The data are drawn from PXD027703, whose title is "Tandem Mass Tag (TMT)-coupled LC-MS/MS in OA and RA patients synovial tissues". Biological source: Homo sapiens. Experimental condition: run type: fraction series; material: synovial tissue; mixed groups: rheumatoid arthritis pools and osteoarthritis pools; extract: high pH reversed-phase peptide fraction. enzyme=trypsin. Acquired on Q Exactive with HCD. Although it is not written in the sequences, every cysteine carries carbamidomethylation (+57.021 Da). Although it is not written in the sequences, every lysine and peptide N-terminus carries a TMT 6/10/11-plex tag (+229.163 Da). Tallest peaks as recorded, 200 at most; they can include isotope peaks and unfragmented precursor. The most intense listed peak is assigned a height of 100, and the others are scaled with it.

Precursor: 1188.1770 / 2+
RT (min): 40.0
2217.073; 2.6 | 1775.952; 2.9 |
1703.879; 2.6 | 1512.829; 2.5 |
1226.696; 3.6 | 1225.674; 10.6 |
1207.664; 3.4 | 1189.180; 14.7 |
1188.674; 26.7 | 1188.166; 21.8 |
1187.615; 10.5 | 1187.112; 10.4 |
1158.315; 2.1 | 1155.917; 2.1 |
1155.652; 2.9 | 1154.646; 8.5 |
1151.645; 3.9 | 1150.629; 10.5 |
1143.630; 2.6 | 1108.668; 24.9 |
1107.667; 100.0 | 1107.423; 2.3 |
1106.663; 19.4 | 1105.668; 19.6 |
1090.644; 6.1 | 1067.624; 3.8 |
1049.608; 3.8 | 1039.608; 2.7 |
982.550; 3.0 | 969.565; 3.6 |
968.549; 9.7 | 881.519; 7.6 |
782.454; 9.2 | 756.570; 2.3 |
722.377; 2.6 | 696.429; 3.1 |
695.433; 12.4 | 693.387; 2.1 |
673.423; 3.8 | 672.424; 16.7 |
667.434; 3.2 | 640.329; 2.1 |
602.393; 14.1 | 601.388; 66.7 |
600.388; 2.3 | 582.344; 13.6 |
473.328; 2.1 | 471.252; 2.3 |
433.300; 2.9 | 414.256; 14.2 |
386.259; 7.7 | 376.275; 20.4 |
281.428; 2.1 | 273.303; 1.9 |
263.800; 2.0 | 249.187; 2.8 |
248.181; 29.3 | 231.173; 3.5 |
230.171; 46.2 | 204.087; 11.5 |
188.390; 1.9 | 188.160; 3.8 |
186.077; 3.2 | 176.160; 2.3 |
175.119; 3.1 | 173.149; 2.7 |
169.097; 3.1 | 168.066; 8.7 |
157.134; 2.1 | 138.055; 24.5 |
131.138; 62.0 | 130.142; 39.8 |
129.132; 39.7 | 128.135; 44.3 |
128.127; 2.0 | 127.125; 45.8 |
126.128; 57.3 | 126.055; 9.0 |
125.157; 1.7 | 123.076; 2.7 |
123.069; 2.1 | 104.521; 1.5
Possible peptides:
1. PSPAISVSVSAPAFYAPQK, confident, 99%
Mods: only the fixed ones; Formula: C105[13C]8H177N23[15N]2O30; Theoretical neutral mass: 2374.3302 Da; Precursor error: +3.9 ppm; Share of listed intensity explained: 64%; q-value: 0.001
Fragment matches:
376.275  y1
601.388  y3
672.424  y4
982.550  y6
1150.629  y8
414.256  b2
582.344  b4
695.433  b5
782.454  b6
881.519  b7
968.549  b8
1067.624  b9
1154.646  b10
1225.674  b11
1703.879  b15
1775.952  y15-H2O
1049.608  b9-H2O
1207.664  b11-H2O
386.259  a2
667.434  a5
1188.166  parent++
230.171  whole tag
126.128  tag reporter
127.125  tag reporter
128.127  tag reporter
128.135  tag reporter
129.132  tag reporter
130.142  tag reporter
131.138  tag reporter
231.173  whole tag M+1
602.393  y3 M+1
673.423  y4 M+1
1155.652  b10 M+1
1188.674  parent++ M+1
1189.180  parent++ M+2